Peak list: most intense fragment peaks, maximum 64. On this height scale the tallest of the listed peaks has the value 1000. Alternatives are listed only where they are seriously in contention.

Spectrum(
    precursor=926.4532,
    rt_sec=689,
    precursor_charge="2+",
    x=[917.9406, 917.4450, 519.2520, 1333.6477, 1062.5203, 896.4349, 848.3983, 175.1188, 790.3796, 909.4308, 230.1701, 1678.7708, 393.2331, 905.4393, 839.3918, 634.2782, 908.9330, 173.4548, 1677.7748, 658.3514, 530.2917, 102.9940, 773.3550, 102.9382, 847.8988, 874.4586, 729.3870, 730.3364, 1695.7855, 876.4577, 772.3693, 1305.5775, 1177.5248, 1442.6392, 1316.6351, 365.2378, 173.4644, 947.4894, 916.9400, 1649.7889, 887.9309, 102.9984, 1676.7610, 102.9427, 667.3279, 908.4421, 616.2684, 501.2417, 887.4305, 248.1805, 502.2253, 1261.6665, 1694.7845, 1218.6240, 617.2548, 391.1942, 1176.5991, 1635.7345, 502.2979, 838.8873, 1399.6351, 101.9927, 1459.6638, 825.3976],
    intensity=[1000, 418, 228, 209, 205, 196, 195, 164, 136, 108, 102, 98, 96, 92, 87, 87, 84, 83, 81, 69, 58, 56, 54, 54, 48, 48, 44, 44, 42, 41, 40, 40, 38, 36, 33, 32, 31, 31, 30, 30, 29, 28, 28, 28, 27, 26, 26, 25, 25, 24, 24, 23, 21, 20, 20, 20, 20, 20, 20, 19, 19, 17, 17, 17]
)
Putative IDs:
* [TMT6plex]-YHQAFADRDQSER (99%)
Modified residues: a TMT 6/10/11-plex tag on the N-terminus; Elemental formula: C76[13C]4H119N24[15N]O26; Error: +3.0 ppm; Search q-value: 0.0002; Taxon: Homo sapiens; Observed mass: 1850.892 Da; Order not shown by the fragments: S11-E12
Fragment assignments:
917.9406 → p-NH3++
917.4450 → p-H2O++
519.2520 → y4
1333.6477 → b9
1062.5203 → b7
175.1188 → y1
790.3796 → y6
230.1701 → tag ion
1678.7708 → b12 isotope
393.2331 → b1
839.3918 → b12++
634.2782 → y5
1677.7748 → b12
658.3514 → b3
530.2917 → b2
773.3550 → y6-NH3
729.3870 → b4
730.3364 → y12++
876.4577 → b5
772.3693 → y6-H2O
1305.5775 → y11-NH3
1177.5248 → y10-NH3
1442.6392 → y12-NH3
365.2378 → a1
947.4894 → b6
1649.7889 → a12
667.3279 → b9++
616.2684 → y5-H2O
501.2417 → y4-H2O
502.2253 → y4-NH3
1218.6240 → b8
617.2548 → y5-NH3
391.1942 → y3
502.2979 → a2
1459.6638 → y12

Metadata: The origin of the sample is Homo sapiens. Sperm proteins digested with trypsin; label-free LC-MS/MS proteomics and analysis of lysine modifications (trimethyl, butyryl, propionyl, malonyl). Conditions of this sample: material: sperm from semen; clinical group: normal. Digested with trypsin. Instrument = Orbitrap Fusion; fragmentation = HCD.